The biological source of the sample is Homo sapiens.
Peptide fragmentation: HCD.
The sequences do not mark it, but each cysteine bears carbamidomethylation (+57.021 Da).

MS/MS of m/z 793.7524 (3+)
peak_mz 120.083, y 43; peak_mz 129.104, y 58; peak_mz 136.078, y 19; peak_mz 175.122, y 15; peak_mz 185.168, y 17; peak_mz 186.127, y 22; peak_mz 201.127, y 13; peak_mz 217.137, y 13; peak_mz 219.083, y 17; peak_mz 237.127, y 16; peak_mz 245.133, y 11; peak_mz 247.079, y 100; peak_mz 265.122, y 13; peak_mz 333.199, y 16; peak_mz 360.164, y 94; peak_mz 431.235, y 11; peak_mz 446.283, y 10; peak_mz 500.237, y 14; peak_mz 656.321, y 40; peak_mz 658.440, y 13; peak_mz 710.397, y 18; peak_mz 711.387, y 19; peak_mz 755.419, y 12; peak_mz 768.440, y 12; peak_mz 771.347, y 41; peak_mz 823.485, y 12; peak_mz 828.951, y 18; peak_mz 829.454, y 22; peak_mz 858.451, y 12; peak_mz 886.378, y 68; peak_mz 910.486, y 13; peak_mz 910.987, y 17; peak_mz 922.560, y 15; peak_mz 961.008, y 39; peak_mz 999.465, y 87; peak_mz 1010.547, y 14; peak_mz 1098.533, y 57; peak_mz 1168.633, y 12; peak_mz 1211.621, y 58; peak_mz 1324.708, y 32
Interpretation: (+42.01)-CRRRDIRILVLDDTNHER (highly likely, 90%)
PTMs: acetylation on the N-terminus | Formula: C97H167N37O31S | Precursor mass error: +0.2 ppm | Bond coverage: 8 of 17 | Taxon: Homo sapiens | Neutral mass: 2378.235 Da
Interpreted peaks: 999.47 -> y8, 886.38 -> y7, 1211.62 -> y10, 1098.53 -> y9, 771.35 -> y6, 656.32 -> y5, 1324.71 -> y11, 175.12 -> y1, 500.24 -> y8++